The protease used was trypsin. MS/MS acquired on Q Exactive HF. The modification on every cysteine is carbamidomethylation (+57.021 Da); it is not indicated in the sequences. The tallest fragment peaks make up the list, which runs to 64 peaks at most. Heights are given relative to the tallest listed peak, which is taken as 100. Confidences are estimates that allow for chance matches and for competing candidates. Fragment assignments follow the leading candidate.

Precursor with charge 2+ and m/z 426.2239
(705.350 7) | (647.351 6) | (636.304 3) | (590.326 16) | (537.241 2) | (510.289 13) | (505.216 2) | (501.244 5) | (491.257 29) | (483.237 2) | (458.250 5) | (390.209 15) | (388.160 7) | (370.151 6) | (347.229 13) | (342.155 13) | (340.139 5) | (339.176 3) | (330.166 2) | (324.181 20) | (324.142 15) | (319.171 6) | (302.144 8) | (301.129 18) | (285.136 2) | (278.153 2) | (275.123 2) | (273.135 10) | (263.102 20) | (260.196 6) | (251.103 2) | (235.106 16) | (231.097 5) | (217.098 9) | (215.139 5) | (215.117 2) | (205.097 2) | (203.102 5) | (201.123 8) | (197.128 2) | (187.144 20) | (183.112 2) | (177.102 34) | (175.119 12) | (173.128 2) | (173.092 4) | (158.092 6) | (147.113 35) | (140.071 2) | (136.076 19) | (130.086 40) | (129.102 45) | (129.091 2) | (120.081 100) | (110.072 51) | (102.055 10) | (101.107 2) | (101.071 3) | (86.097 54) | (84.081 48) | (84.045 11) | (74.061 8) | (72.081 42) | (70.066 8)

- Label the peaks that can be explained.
  120.08 is immonium F | 86.10 is immonium L/I | 110.07 is immonium H | 84.08 is immonium K-NH3 | 129.10 is y(1)-H2O+ | 130.09 is y(1)-NH3+ | 147.11 is y(1)+ | 177.10 is a(2)+ | 324.18 is y(5)++ | 136.08 is immonium Y | 301.13 is HY internal | 324.14 is b(3)-H2O+ | 347.23 is y(3)+ | 342.16 is b(3)+ | 510.29 is y(4)+ | 273.14 is HY-CO internal | 201.12 is SL internal | 388.16 is HYS internal | 647.35 is y(5)+ | 260.20 is y(2)+ | 370.15 is HYS-H2O internal | 501.24 is HYSL internal | 505.22 is b(4)+ | 251.10 is YS internal | 205.10 is b(2)+ | 183.11 is SL-H2O internal | 173.13 is SL-CO internal | 101.11 is immonium K | 285.14 is FH internal

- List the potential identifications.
  * GFHYSLK, probability 98%

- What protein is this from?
  Fibrinogen C-terminal domain-containing protein (DPMN_008971, A0A9D4RXT6), residues 339 to 345.

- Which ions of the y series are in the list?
  y1, y2, y3, y4 and y5.

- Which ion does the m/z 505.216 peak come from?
  The m/z 505.216 peak is b(4)+, meaning the first 4 residues (GFHY), charge 1+.

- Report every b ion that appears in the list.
  b2, b3 and b4.